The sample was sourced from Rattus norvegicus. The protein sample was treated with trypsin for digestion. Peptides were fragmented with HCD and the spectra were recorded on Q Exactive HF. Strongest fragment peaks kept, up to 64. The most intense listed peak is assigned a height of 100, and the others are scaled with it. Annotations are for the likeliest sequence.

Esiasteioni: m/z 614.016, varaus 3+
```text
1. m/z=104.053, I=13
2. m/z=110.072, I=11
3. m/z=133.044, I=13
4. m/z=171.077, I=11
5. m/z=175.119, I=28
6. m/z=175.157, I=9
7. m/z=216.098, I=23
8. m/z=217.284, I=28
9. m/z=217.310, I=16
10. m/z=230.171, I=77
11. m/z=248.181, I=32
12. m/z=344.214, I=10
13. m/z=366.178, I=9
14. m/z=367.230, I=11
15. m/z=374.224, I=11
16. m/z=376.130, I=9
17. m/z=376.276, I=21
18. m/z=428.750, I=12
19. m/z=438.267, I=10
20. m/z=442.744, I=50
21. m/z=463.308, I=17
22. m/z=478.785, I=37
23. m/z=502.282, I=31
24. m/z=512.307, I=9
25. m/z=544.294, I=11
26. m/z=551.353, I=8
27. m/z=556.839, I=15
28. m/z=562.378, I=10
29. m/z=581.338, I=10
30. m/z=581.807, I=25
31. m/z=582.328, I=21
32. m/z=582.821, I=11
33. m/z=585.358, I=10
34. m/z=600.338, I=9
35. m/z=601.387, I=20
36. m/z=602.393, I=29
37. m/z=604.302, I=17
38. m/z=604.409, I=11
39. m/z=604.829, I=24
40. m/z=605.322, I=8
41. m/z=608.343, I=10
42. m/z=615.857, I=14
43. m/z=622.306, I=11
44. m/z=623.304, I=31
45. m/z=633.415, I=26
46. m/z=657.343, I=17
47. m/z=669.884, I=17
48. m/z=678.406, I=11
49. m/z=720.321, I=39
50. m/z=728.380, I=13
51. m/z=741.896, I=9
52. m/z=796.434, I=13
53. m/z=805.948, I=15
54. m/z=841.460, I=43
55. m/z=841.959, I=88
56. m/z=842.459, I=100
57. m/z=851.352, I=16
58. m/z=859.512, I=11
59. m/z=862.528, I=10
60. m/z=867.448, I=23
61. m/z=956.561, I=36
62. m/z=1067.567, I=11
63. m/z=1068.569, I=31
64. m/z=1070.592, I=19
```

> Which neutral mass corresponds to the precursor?
Evaluating 3 × (m/z − 1.00728) gives 1839.026 Da.

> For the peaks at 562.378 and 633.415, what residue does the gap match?
Observed difference: 71.037. Matching residue: alanine (A). Residue mass: 71.037.

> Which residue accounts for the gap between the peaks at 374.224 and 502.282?
The step is 128.058; glutamine (Q) has residue mass 128.059 and matches it.

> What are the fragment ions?
376.276 → y1
463.308 → y2
562.378 → y3
633.415 → y4
859.512 → y6
956.561 → y7
478.785 → y7^2+
556.839 → y8^2+
669.884 → y10^2+
374.224 → b2
502.282 → b3
728.380 → b5
442.744 → b6^2+
867.448 → b6-NH3
608.343 → precursor-NH3^3+
230.171 → whole tag

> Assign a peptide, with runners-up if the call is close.
(tmt)-GSQPERPPEAVSK(tmt) - near certain

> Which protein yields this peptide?
Nuclear speckle splicing regulatory protein 1 (Nsrp1, Q4FZU3), residues 499 to 511.

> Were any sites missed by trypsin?
Zero missed sites.